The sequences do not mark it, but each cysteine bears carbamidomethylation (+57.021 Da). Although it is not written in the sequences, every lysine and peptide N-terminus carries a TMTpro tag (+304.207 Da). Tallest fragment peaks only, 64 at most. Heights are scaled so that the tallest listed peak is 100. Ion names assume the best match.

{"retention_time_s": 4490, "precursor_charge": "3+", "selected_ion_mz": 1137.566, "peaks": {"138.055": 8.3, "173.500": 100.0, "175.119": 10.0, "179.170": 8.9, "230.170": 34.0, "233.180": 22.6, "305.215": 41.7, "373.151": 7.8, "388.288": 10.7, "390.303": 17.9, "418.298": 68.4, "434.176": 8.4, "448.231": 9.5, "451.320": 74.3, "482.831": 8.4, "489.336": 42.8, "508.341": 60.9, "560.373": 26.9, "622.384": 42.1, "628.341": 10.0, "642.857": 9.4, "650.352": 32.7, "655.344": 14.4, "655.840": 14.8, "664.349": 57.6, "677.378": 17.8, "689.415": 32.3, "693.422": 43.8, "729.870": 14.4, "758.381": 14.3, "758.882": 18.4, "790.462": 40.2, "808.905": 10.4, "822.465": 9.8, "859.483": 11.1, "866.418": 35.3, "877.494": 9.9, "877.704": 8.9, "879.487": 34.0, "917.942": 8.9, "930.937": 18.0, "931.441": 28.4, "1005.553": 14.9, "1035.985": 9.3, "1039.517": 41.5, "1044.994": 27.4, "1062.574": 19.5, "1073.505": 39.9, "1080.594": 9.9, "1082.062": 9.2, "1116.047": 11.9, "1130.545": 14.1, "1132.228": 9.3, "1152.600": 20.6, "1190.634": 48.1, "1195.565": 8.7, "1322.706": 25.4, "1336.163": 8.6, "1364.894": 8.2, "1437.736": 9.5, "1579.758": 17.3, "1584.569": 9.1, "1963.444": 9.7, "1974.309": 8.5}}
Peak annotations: 305.215 (whole tag); 390.303 (a1); 418.298 (b1); 451.320 (y1); 489.336 (b2); 508.341 (y2); 560.373 (b3); 622.384 (y3); 655.344 (b10-H2O^2+); 655.840 (b10-NH3^2+); 664.349 (b10^2+); 689.415 (b4); 693.422 (y4); 729.870 (b11^2+); 758.381 (b12^2+); 758.882 (b12^2+ M+1); 790.462 (b5); 808.905 (b13^2+); 822.465 (y5); 859.483 (b6-H2O); 866.418 (b14^2+); 877.494 (b6); 879.487 (y6); 930.937 (b15^2+); 931.441 (b15^2+ M+1); 1005.553 (b7); 1035.985 (b17-H2O^2+); 1039.517 (y7); 1044.994 (b17^2+); 1062.574 (b8); 1073.505 (b18^2+); 1152.600 (y8); 1190.634 (b9); 1322.706 (y10); 1437.736 (y11)
Candidate: LAAETSQGQHMGTDELDGLLCGEANGK
Estimated probability: 0.99
Modifications: only the fixed ones | Formula: C129[13C]14H234N36[15N]4O51S2 | Theoretical neutral mass: 3409.6739 Da | Bonds covered: 26 of 26 | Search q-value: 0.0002 | Neutral mass: 3409.676 Da | Order taken from the database: none

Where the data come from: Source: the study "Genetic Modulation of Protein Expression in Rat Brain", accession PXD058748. The sample comes from Rattus norvegicus. Digested with trypsin. Precursors were fragmented using HCD; instrument: Orbitrap Fusion.